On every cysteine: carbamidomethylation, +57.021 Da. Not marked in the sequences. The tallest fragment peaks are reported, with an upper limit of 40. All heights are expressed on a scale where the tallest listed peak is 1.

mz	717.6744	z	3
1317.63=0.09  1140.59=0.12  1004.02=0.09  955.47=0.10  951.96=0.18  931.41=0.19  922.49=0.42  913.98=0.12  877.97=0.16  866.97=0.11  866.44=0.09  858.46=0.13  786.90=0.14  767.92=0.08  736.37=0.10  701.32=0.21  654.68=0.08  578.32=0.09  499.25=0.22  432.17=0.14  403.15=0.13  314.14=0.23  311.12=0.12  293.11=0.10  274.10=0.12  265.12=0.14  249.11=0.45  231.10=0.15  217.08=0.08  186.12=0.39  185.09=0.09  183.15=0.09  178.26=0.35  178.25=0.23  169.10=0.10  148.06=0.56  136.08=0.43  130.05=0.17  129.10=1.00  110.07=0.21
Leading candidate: GKPTDPSKLESPSFTGTGDTE - 90%
Monoisotopic mass: 2150.0015 Da; Error: -0.1 ppm; Cleavages seen: 7 of 20; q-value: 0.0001; Organism: Homo sapiens; Order taken from the database: G1-K2, P3-D5, P6-S11, P12-F14, G16-D19
Marked peaks:
y1 148.06
y2 249.11
b2 186.12
PTD internal 314.14
b5 499.25
b19²⁺ 951.96
y1-H2O 130.05
y2-H2O 231.10
b15²⁺ 786.90
y4-H2O 403.15
b11 1140.59
TGD internal 274.10
b2-NH3 169.10
b14²⁺ 736.37

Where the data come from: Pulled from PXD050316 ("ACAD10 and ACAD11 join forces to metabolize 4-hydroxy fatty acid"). Species sampled: Homo sapiens. Protease: Glu-C. Setup: Orbitrap Fusion Lumos, HCD.